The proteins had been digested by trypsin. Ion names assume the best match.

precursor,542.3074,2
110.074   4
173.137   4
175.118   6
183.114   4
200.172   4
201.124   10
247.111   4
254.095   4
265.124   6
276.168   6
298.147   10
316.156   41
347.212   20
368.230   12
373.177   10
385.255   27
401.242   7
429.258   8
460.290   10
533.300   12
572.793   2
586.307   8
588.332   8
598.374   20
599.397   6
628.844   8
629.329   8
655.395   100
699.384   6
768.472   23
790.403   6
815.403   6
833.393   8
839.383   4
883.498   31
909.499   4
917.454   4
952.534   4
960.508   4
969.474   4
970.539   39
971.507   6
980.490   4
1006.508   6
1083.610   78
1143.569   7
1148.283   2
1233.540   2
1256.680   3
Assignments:
175.118 → y1+
385.255 → y3+
598.374 → y6+
655.395 → y7+
768.472 → y8+
883.498 → y9+
970.539 → y10+
201.124 → b2+
316.156 → b3+
699.384 → b8+
909.499 → b10+
368.230 → y3-NH3+
952.534 → y10-H2O+
183.114 → b2-H2O+
298.147 → b3-H2O+
533.300 → p-H2O++
1083.610 → p+
373.177 → int(SDLG)
Hits:
- ISDLGGGVPLR | 99%
Modifications: none | Elemental formula: C47H82N14O15 | Mass error: -7.5 ppm | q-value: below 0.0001 | Neutral mass: 1082.600 Da | Order not fixed by the main ion series: G6-V8, P9-L10